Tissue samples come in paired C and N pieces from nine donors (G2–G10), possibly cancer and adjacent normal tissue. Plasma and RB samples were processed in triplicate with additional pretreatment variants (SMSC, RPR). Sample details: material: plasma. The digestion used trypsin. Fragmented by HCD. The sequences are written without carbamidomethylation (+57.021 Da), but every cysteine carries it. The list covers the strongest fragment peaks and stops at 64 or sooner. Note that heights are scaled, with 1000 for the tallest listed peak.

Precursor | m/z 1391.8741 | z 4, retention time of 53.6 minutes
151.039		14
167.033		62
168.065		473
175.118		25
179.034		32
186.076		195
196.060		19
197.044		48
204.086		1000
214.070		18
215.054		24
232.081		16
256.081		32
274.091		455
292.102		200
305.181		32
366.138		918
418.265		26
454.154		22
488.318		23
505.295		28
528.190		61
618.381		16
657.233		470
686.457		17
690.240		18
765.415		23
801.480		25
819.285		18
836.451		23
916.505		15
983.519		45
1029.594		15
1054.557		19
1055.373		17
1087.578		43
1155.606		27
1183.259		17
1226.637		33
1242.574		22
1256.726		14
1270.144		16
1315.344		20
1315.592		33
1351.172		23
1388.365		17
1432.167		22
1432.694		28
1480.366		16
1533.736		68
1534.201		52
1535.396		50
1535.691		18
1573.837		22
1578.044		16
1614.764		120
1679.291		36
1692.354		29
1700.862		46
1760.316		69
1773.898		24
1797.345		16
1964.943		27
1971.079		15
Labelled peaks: nothing assigned
Candidate peptides: none found